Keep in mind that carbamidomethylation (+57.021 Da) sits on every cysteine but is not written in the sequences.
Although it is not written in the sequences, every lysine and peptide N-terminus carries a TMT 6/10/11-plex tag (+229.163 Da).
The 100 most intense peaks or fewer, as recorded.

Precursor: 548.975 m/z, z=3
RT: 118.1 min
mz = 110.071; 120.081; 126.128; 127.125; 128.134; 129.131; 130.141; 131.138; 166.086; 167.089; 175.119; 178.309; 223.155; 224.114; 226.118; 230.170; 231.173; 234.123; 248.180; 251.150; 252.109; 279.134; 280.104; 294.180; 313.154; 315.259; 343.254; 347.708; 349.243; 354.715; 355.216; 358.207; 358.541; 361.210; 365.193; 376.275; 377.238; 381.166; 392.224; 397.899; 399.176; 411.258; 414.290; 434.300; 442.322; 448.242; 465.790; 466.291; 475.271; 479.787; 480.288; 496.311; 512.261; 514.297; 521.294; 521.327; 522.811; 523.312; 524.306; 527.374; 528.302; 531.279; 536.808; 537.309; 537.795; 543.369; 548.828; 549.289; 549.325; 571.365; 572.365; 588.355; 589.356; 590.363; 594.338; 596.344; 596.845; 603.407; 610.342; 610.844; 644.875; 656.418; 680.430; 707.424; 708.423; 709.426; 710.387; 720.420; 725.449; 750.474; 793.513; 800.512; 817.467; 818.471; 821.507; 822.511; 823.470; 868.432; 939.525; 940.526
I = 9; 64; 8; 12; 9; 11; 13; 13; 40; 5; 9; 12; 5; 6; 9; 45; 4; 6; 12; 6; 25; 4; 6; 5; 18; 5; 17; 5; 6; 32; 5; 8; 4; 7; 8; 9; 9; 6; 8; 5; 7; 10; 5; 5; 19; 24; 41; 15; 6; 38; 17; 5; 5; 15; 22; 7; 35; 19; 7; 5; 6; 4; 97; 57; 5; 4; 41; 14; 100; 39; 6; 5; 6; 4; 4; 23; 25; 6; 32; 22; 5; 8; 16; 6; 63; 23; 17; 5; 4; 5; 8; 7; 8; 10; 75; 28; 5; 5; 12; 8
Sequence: LVEHLHNFIFF - 99%
Modifications: only the fixed ones; Chemical formula: C79[13C]4H118N17[15N]O17; Monoisotopic mass: 1643.9027 Da; Share of listed intensity explained: 57%; Bonds covered: 10 of 10; Source protein: ATP-binding cassette sub-family D member 3 (Abcd3, P55096); Protein's organism: Mus musculus; Observed mass: 1643.903 Da; Specificity: one end was not made by the enzyme; Residues whose order the peaks leave open: none
Interpreted peaks:
536.808  b7++
821.507  b5+
120.081  imm F
708.423  b4+
537.309  b7++ isotope
230.170  tag ion
166.086  y1+
571.365  b3+
479.787  b6++
610.342  b8++
354.715  b4++
822.511  b5+ isotope
252.109  internal HN
709.426  b4+ isotope
610.844  b8++ isotope
442.322  b2+
313.154  y2+
480.288  b6++ isotope
343.254  b1+
680.430  a4+
131.138  tag reporter
130.141  tag reporter
127.125  tag reporter
129.131  tag reporter
411.258  b5++
110.071  imm H
128.134  tag reporter
126.128  tag reporter
793.513  a5+
365.193  internal LHN
399.176  internal HNF
572.365  b3+ isotope
251.150  internal HL
224.114  internal HN-CO
315.259  a1+
223.155  internal HL-CO
355.216  b4++ isotope
512.261  internal LHNF
167.089  y1+ isotope
231.173  tag ion isotope
543.369  a3+

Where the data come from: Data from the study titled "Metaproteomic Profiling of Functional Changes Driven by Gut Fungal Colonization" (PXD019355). Source species: Mus musculus. The sample: material: jejunal tissue. Cleavage enzyme: trypsin. How were the spectra acquired? On Orbitrap Fusion Lumos, using HCD.